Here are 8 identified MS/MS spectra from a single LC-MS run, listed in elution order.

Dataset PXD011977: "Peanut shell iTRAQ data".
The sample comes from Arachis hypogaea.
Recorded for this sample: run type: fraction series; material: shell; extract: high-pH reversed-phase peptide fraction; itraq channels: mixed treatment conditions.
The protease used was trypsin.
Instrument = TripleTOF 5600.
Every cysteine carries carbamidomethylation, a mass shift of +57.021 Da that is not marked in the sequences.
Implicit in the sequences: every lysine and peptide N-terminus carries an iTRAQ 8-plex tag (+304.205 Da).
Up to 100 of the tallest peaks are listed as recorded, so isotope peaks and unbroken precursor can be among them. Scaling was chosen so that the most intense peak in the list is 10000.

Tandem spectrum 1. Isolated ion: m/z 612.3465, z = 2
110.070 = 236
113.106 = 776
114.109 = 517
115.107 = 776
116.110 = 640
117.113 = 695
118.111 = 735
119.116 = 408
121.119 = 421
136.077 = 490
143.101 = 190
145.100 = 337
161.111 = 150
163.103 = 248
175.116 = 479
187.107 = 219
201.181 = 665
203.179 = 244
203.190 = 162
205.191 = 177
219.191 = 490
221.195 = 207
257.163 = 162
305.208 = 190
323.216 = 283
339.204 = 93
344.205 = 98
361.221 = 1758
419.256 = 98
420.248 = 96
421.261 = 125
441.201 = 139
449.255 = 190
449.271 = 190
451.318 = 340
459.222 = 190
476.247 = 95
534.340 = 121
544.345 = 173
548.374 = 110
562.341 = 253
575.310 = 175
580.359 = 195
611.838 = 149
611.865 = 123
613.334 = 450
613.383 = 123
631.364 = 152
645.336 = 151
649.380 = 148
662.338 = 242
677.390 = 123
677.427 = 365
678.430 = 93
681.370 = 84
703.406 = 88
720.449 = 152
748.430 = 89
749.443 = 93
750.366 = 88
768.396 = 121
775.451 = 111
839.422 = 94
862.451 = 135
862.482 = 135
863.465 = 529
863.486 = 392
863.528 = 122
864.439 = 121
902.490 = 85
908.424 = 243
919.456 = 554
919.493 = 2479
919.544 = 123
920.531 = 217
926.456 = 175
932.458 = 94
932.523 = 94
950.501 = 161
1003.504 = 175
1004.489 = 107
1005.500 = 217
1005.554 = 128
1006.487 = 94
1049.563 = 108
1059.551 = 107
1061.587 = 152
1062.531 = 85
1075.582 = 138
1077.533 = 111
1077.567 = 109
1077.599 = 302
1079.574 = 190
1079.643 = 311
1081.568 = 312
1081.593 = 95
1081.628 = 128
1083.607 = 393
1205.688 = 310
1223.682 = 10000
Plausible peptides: {"GSISVDSVR": "99%"}
PTMs: only the fixed ones; Measured neutral mass: 1222.678 Da; Stretches of unproven order: none
Ions assigned:
y1: 175.116
y3: 361.221
y4: 476.247
y5: 575.310
y6: 662.338
y8: 862.451
b2: 449.271
b3: 562.341
b4: 649.380
b5: 748.430
b6: 863.486
b7: 950.501
b8: 1049.563
y2-NH3: 257.163
y4-NH3: 459.222
b3-H2O: 544.345
b4-H2O: 631.364
a2: 421.261
a5: 720.449
precursor: 1223.682
cleaved tag: 305.208
tag reporter: 113.106
tag reporter: 114.109
tag reporter: 115.107
tag reporter: 116.110
tag reporter: 117.113
tag reporter: 118.111
tag reporter: 119.116
tag reporter: 121.119

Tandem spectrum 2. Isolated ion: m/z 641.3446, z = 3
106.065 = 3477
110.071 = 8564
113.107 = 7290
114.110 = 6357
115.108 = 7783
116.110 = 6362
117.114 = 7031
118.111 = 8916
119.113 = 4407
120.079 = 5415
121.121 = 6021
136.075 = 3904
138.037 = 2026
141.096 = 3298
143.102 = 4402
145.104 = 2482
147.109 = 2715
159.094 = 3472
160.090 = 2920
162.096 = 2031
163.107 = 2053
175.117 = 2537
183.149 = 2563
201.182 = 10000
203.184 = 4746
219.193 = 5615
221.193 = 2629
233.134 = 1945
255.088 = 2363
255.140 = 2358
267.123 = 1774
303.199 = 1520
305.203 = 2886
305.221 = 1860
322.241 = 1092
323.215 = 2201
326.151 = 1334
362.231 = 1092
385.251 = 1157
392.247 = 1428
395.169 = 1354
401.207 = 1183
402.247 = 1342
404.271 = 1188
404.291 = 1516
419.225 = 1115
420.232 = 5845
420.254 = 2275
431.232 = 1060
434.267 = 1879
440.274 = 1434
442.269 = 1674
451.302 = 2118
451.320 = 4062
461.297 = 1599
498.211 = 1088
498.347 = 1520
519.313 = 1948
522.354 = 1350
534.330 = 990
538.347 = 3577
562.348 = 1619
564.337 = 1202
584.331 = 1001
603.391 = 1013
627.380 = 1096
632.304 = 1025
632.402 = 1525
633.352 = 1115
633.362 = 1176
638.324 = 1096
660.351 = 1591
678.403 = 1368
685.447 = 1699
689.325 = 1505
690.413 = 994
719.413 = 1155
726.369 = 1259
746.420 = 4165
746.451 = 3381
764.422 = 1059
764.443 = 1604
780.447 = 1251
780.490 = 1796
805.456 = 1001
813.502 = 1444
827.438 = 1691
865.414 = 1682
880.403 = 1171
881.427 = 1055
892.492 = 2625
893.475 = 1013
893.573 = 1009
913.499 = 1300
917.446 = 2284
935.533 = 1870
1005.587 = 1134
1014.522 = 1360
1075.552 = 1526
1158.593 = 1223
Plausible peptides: {"DPDGLDIGAHEILPR": "99%"}
PTMs: only the fixed ones; Measured neutral mass: 1921.012 Da; Stretches of unproven order: P2-D3, L5-D6, G8-A9, L13-P14
Ions assigned:
y1: 175.117
y3: 385.251
y4: 498.347
y5: 627.380
y6: 764.443
y8: 892.492
y9: 1005.587
b1: 420.232
b3: 632.304
b4: 689.325
b6: 917.446
b9: 1158.593
y2-NH3: 255.140
y6-H2O: 746.420
a1: 392.247
H immonium: 110.071
tag reporter: 113.107
tag reporter: 114.110
tag reporter: 115.108
tag reporter: 116.110
tag reporter: 117.114
tag reporter: 118.111
tag reporter: 119.113
tag reporter: 121.121

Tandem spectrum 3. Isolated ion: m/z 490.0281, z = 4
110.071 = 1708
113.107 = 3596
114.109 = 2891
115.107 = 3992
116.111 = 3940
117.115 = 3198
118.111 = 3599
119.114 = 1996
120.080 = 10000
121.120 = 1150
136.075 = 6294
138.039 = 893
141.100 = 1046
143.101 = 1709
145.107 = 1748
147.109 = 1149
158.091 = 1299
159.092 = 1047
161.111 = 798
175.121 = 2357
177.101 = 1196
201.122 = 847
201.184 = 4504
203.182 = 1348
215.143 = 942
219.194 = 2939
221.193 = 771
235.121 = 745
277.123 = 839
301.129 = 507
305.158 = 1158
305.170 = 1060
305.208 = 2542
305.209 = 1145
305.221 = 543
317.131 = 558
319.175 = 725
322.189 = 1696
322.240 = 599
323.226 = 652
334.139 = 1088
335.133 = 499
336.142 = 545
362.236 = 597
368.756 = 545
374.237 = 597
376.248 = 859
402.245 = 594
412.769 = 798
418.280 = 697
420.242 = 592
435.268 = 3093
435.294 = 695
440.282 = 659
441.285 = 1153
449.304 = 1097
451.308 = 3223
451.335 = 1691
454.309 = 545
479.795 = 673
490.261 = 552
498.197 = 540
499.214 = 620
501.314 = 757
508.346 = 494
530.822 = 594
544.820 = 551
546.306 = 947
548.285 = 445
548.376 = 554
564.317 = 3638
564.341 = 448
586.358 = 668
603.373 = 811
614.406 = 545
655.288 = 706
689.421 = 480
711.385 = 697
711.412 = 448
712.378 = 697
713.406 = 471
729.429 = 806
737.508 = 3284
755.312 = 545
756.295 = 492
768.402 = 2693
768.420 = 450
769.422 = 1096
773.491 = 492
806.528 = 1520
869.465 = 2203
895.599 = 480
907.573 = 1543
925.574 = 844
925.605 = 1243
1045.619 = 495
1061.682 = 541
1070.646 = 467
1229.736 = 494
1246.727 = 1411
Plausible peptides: {"KSTYTGFELFR": "99%"}
PTMs: only the fixed ones; Measured neutral mass: 1956.083 Da; Stretches of unproven order: none
Ions assigned:
y1: 175.121
y2: 322.189
y3: 435.268
y4: 564.317
y5: 711.385
y6: 768.402
y7: 869.465
b1: 737.508
b2++: 412.769
b3: 925.605
b6: 1246.727
y1-NH3: 158.091
y2-NH3: 305.158
y4-H2O: 546.306
b2-H2O: 806.528
b3-H2O: 907.573
b4-H2O: 1070.646
b5-H2O++: 586.358
GFE internal: 334.139
Y immonium: 136.075
tag reporter: 113.107
tag reporter: 114.109
tag reporter: 115.107
tag reporter: 116.111
tag reporter: 117.115
tag reporter: 118.111
tag reporter: 119.114
tag reporter: 121.120

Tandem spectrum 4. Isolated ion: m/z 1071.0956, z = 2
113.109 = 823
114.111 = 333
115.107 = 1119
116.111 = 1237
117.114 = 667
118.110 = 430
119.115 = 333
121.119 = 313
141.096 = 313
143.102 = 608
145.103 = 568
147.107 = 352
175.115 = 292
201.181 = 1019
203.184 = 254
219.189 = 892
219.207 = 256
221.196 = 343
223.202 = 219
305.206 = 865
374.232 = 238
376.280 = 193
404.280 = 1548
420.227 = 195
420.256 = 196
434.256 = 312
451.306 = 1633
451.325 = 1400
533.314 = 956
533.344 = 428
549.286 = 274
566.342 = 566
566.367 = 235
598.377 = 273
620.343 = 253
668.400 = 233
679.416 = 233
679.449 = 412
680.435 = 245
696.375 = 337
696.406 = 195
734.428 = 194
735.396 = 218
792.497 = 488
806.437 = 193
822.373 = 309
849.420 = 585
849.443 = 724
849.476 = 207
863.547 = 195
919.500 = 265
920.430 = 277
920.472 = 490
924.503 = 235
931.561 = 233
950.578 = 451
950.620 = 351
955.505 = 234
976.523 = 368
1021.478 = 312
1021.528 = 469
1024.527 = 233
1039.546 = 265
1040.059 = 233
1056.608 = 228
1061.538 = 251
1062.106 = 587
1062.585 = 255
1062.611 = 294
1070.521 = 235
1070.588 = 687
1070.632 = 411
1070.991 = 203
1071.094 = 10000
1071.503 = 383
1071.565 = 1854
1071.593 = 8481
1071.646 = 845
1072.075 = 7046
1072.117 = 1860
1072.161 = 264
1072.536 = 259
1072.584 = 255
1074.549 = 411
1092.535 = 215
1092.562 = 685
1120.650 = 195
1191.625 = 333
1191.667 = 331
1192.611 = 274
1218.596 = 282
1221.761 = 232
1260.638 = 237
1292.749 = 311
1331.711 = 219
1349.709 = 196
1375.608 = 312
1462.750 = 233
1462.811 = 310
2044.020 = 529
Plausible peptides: {"VESNDATAVSAIIDK": "99%"}
PTMs: only the fixed ones; Measured neutral mass: 2140.177 Da; Stretches of unproven order: N4-D5
Ions assigned:
y1: 451.325
y2: 566.342
y3: 679.416
y4: 792.497
y5: 863.547
y6: 950.578
y10: 1292.749
b1: 404.280
b2: 533.314
b3: 620.343
b5: 849.420
b6: 920.472
b7: 1021.528
b8: 1092.535
b9: 1191.625
b11: 1349.709
b12: 1462.750
b8-H2O: 1074.549
b10-H2O: 1260.638
a1: 376.280
precursor-H2O++: 1062.106
precursor-NH3++: 1062.585
precursor++: 1071.094
tag reporter: 113.109
tag reporter: 114.111
tag reporter: 115.107
tag reporter: 116.111
tag reporter: 117.114
tag reporter: 118.110
tag reporter: 119.115
tag reporter: 121.119
precursor-H2O++ isotope: 1062.611
precursor++ isotope: 1071.593

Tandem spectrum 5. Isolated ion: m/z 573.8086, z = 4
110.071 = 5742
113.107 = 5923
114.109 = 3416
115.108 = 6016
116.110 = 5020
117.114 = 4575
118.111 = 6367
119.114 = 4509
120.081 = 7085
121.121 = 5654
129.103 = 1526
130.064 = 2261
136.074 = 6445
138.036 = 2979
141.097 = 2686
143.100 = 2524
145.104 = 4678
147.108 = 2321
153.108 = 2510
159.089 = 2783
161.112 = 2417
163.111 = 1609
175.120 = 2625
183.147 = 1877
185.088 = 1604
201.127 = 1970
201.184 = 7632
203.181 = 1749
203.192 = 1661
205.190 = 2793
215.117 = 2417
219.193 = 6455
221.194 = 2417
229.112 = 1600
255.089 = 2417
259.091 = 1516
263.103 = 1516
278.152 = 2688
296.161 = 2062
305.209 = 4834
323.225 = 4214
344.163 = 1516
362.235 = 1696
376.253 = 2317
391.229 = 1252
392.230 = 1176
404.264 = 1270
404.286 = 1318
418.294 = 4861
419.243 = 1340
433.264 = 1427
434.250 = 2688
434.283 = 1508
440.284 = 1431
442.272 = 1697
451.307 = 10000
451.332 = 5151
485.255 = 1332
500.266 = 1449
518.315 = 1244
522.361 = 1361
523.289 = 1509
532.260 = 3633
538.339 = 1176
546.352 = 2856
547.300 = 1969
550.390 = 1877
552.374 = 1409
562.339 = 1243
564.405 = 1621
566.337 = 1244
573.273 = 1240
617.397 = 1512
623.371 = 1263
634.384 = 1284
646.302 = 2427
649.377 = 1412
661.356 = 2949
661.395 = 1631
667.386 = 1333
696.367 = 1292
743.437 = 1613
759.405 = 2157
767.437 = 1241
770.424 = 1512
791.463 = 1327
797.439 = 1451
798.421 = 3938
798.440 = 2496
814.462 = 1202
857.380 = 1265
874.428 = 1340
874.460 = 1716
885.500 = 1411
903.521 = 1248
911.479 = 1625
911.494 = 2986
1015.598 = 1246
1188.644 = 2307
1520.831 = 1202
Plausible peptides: {"NQNHLPPTLVDLNWNGR": "98%"}
PTMs: only the fixed ones; Measured neutral mass: 2291.205 Da; Stretches of unproven order: N1-N3, P6-V10, D11-L12, W14-G16
Ions assigned:
y1: 175.120
y4: 532.260
y5: 646.302
y7: 874.428
b3: 661.356
b4: 798.421
b5: 911.494
y2-NH3: 215.117
y7-NH3: 857.380
b8-H2O: 1188.644
a4: 770.424
H immonium: 110.071
W immonium: 159.089
cleaved tag: 305.209
tag reporter: 113.107
tag reporter: 114.109
tag reporter: 115.108
tag reporter: 116.110
tag reporter: 117.114
tag reporter: 118.111
tag reporter: 119.114
tag reporter: 121.121

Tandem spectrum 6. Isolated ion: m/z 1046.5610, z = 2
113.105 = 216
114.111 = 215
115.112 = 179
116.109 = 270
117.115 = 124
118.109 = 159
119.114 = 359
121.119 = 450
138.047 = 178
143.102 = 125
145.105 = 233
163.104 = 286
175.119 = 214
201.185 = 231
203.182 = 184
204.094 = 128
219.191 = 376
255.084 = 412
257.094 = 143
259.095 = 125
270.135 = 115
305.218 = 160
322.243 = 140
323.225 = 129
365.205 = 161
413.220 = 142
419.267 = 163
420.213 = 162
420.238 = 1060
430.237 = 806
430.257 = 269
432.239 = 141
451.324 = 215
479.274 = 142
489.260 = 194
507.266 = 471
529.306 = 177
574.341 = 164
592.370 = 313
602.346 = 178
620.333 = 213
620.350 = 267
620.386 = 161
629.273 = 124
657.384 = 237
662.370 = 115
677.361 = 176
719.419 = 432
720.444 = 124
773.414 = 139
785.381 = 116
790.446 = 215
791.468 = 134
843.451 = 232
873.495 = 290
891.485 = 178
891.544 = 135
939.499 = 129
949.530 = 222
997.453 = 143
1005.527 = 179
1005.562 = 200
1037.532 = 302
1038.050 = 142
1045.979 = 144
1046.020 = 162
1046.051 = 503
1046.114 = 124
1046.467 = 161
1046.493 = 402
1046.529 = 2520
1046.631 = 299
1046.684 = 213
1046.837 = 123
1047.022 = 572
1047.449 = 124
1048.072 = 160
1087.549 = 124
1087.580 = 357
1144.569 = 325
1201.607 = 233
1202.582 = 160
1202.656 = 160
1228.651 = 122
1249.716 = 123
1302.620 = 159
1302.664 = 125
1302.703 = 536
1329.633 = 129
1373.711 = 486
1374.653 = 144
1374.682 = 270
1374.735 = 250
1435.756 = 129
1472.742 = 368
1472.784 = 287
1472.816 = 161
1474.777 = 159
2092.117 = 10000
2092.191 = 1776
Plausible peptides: {"DSIVATGGPFWQVPTGR": "99%"}
PTMs: only the fixed ones; Measured neutral mass: 2091.107 Da; Stretches of unproven order: P9-F10, P14-G16
Ions assigned:
y1: 175.119
y4: 430.237
y5: 529.306
y7: 843.451
y9: 1087.580
y10: 1144.569
y11: 1201.607
y12: 1302.664
y13: 1373.711
y14: 1472.784
b1: 420.238
b2: 507.266
b3: 620.350
b4: 719.419
b5: 790.446
b8: 1005.562
b11: 1435.756
y4-NH3: 413.220
b2-H2O: 489.260
b3-H2O: 602.346
b6-H2O: 873.495
a2: 479.274
a3: 592.370
precursor-H2O++: 1037.532
precursor-NH3++: 1038.050
precursor: 2092.117
tag reporter: 113.105
tag reporter: 114.111
tag reporter: 115.112
tag reporter: 116.109
tag reporter: 117.115
tag reporter: 118.109
tag reporter: 119.114
tag reporter: 121.119

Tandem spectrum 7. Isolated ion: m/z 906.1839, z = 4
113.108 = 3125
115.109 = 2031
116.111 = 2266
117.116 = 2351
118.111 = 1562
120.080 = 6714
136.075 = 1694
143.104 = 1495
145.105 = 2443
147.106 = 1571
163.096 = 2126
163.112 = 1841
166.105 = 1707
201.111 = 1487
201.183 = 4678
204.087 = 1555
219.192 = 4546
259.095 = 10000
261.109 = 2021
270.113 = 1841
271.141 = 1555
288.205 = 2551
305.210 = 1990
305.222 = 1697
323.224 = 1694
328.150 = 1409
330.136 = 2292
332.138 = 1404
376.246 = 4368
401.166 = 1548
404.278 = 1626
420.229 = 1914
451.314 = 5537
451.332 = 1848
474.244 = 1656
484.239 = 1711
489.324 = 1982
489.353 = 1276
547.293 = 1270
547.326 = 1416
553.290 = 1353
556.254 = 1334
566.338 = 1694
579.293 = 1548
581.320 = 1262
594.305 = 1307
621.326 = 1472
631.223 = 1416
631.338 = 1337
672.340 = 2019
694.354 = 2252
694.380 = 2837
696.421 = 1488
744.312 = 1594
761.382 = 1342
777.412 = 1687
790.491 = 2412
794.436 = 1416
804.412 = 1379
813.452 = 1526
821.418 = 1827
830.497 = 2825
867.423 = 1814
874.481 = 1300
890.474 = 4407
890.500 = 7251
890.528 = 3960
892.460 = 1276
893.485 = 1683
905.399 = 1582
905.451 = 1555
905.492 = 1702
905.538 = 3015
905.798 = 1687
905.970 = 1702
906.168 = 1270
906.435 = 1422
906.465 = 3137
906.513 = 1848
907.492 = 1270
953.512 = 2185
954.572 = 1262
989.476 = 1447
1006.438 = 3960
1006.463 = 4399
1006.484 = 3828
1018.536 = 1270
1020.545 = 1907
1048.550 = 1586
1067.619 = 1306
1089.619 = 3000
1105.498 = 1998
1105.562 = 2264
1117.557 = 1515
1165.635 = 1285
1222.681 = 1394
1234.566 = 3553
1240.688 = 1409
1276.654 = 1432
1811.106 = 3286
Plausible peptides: {"AIGDDDDVEASSATLM[+15.9949]ETEEGFQPVFFQPR": "90%"}
PTMs: oxidation on M16; Measured neutral mass: 3620.706 Da; Stretches of unproven order: G3-D7, V8-E9, A10-G21, P24-V25, F27-R30
Ions assigned:
y4: 547.293
y5: 694.354
y7: 890.500
y8: 1018.536
y9: 1165.635
b1: 376.246
b2: 489.324
b7: 1006.463
b9: 1234.566
precursor++++: 906.168
cleaved tag: 305.210
tag reporter: 113.108
tag reporter: 115.109
tag reporter: 116.111
tag reporter: 117.116
tag reporter: 118.111

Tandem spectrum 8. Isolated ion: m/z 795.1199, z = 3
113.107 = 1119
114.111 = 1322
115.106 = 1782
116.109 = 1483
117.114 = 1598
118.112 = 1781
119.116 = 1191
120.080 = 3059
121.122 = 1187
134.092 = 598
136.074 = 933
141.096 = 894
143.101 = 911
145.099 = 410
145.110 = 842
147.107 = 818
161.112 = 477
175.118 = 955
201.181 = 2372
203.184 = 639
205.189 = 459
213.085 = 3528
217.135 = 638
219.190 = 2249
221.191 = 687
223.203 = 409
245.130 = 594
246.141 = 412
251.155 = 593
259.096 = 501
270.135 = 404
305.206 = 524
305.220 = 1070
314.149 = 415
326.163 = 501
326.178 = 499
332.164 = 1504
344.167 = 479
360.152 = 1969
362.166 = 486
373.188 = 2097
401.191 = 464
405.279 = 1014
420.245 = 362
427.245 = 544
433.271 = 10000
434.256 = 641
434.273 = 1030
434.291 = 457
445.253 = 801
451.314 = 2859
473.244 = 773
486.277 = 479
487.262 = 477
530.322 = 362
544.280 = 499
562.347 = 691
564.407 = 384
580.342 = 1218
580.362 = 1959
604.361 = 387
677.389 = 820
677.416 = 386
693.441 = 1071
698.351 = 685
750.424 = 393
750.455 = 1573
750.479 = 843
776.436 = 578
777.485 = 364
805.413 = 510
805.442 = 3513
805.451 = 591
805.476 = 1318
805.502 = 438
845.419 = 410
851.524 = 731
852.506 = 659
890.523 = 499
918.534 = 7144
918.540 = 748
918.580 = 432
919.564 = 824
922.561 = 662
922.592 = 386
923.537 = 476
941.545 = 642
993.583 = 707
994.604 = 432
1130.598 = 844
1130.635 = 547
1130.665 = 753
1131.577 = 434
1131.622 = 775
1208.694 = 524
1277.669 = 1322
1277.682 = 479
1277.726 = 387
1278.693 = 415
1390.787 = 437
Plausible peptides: {"QPFQLPDFIAATGIEK": "99%"}
PTMs: only the fixed ones; Measured neutral mass: 2382.338 Da; Stretches of unproven order: P6-D7
Ions assigned:
y1: 451.314
y2: 580.362
y3: 693.441
y4: 750.455
y5: 851.524
y6: 922.561
y7: 993.583
b1: 433.271
b2: 530.322
b3: 677.389
b4: 805.451
b5: 918.534
b7: 1130.598
b8: 1277.682
b9: 1390.787
y1-NH3: 434.291
y2-H2O: 562.347
a1: 405.279
PFQ internal: 373.188
PDFIA internal: 544.280
PFQLPD internal: 698.351
tag reporter: 113.107
tag reporter: 114.111
tag reporter: 115.106
tag reporter: 116.109
tag reporter: 117.114
tag reporter: 118.112
tag reporter: 119.116
tag reporter: 121.122
b1 isotope: 434.273
b8 isotope: 1278.693